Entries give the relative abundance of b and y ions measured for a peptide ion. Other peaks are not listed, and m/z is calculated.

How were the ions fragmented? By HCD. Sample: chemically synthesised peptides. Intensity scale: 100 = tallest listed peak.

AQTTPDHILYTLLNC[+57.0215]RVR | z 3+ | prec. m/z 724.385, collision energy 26
175.119  3% <y1>
200.103  35% <b2>
301.151  9% <b3>
402.198  4% <b4>
654.366  1% <y10^2>
704.362  6% <y5>
710.908  3% <y11^2>
779.438  12% <y12^2>
836.951  3% <y13^2>
864.421  1% <b8>
885.478  94% <y14^2>
936.001  30% <y15^2>
977.505  5% <b9>
986.525  100% <y16^2>
999.017  1% <b17^2>

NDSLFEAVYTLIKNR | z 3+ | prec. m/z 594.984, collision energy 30
175.119  24% <y1>
230.077  52% <b2>
317.109  16% <b3>
454.272  11% <y7^2>
503.806  17% <y8^2>
539.324  35% <y9^2>
603.846  57% <y10^2>
677.380  100% <y11^2>
733.922  41% <y12^2>
744.473  26% <y6>
777.438  58% <y13^2>
834.951  37% <y14^2>
907.536  50% <y7>
1006.604  18% <y8>

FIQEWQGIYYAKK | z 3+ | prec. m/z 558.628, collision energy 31
147.113  17% <y1>
261.160  28% <b2>
275.208  26% <y2>
336.689  8% <y5^2>
346.245  25% <y3>
389.218  13% <b3>
421.742  3% <y7^2>
485.771  5% <y8^2>
509.308  39% <y4>
518.261  15% <b4>
578.811  10% <y9^2>
643.332  9% <y10^2>
672.372  86% <y5>
704.340  8% <b5>
707.362  25% <y11^2>
763.904  8% <y12^2>
785.456  14% <y6>
842.477  100% <y7>
889.420  12% <b7>
970.536  24% <y8>
1156.615  23% <y9>
1285.658  6% <y10>

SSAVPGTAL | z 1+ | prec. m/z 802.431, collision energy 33
132.102  1% <y1>
175.071  1% <b2>
203.139  3% <y2>
246.108  19% <b3>
304.187  4% <y3>
345.177  8% <b4>
361.208  3% <y4>
442.230  1% <b5>
458.261  100% <y5>
499.251  1% <b6>
557.329  3% <y6>
600.299  1% <b7>
671.336  1% <b8>

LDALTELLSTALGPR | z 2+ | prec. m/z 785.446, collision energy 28
175.119  2% <y1>
229.118  12% <b2>
272.172  5% <y2>
300.155  40% <b3>
329.193  17% <y3>
413.239  7% <b4>
442.277  8% <y4>
513.314  16% <y5>
514.287  6% <b5>
614.362  57% <y6>
643.330  19% <b6>
701.394  100% <y7>
756.414  25% <b7>
814.478  60% <y8>
869.498  9% <b8>
927.562  34% <y9>
956.530  6% <b9>
1056.605  35% <y10>
1157.652  56% <y11>
1270.737  4% <y12>
1341.774  2% <y13>

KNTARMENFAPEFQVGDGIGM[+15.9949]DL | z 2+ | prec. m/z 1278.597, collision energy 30
247.129  7% <y2>
394.164  20% <y3>
451.186  32% <y4>
564.270  11% <y5>
571.331  9% <b5>
621.291  34% <y6>
736.318  9% <y7>
793.340  45% <y8>
831.414  20% <b7>
882.430  6% <b15^2>
892.408  24% <y9>
945.457  16% <b8>
968.455  6% <b17^2>
996.965  6% <b18^2>
1020.467  5% <y10>
1053.507  10% <b19^2>
1092.526  22% <b9>
1163.563  100% <b10>
1167.535  5% <y11>
1389.658  8% <b12>
1393.630  10% <y13>

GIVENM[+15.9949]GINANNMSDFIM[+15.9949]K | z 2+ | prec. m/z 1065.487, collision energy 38
147.113  14% <y1>
171.113  40% <b2>
270.181  35% <b3>
294.148  100% <y2>
399.224  9% <b4>
407.232  30% <y3>
554.301  28% <y4>
558.247  2% <y9^2>
660.302  7% <b6>
669.328  18% <y5>
756.360  27% <y6>
887.400  14% <y7>
1001.443  14% <y8>
1115.486  14% <y9>
1186.523  12% <y10>
1300.566  15% <y11>
1470.672  3% <y13>

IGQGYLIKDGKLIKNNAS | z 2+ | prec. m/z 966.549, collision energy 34
171.113  12% <b2>
177.087  3% <y2>
299.171  33% <b3>
356.193  24% <b4>
405.173  11% <y4>
519.256  47% <b5>
530.293  7% <y10^2>
533.268  100% <y5>
594.341  7% <y11^2>
632.340  47% <b6>
643.877  11% <b12^2>
646.352  28% <y6>
700.419  20% <b13^2>
707.425  7% <y13^2>
745.424  16% <b7>
759.436  14% <y7>
764.466  11% <b14^2>
817.467  12% <y15^2>
821.488  9% <b15^2>
873.519  6% <b8>
878.509  23% <b16^2>
887.531  7% <y8>
910.007  17% <y17^2>
914.028  24% <b17^2>
944.552  37% <y9>
988.546  32% <b9>
1045.568  7% <b10>
1059.579  30% <y10>
1173.663  21% <b11>
1187.674  58% <y11>
1286.747  33% <b12>
1300.758  31% <y12>
1399.831  34% <b13>
1413.842  20% <y13>
1527.926  5% <b14>
1576.906  6% <y14>
1633.927  7% <y15>

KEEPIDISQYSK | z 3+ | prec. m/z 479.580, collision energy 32
147.113  64% <y1>
234.145  24% <y2>
258.145  8% <b2>
387.187  37% <b3>
397.208  42% <y3>
484.240  55% <b4>
525.267  17% <y4>
597.324  16% <b5>
612.299  100% <y5>
712.351  77% <b6>
725.383  28% <y6>
825.435  5% <b7>
840.410  48% <y7>